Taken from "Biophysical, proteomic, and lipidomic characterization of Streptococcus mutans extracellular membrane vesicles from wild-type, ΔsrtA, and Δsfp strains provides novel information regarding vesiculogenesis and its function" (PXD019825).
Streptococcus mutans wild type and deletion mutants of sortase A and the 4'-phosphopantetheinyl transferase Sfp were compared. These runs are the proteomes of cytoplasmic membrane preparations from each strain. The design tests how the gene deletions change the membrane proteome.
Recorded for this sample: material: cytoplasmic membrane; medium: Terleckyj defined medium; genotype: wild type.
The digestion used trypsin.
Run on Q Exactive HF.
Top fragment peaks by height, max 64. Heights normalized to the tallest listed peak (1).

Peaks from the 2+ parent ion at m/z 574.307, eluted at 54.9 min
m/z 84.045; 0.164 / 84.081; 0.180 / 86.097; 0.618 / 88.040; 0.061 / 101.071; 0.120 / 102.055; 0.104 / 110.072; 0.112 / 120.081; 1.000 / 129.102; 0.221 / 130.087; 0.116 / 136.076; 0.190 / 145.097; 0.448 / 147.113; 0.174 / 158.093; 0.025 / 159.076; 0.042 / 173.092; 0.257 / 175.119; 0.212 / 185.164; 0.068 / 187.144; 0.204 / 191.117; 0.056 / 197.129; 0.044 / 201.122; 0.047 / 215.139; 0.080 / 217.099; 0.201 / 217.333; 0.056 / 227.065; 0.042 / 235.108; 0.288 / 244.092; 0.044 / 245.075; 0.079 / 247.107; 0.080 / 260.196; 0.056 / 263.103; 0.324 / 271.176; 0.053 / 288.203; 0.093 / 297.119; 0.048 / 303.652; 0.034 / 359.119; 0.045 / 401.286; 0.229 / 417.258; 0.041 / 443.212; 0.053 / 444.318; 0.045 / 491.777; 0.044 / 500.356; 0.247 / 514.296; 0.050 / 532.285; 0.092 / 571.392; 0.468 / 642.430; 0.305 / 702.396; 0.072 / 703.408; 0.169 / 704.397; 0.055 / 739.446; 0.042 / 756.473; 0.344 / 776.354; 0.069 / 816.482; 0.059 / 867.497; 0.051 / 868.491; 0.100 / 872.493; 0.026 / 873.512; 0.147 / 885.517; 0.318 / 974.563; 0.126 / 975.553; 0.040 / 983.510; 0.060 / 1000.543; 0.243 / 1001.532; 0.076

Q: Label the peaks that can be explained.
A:
- imm. F, 120.08
- imm. L/I, 86.10
- y5, 571.39
- y7, 756.47
- b2, 263.10
- y8, 885.52
- y6, 642.43
- a2, 235.11
- y4, 500.36
- y9, 1000.54
- y3, 401.29
- y1, 175.12
- imm. E-H2O, 84.05
- imm. E, 102.06
- y8-NH3, 868.49
- y2, 288.20
- internal DE, 245.08
- imm. D, 88.04
- y9-NH3, 983.51
- y2-NH3, 271.18
- y8-H2O, 867.50
- internal DEN, 359.12
- internal EN, 244.09
- y7-NH3, 739.45
- internal DE-H2O, 227.07
- y1-NH3, 158.09

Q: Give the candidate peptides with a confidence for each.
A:
* FDENAAVIIR	99%

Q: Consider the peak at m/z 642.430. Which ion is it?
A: Peak m/z 642.430 -> y6: the last 6 residues (AAVIIR), charge 1+.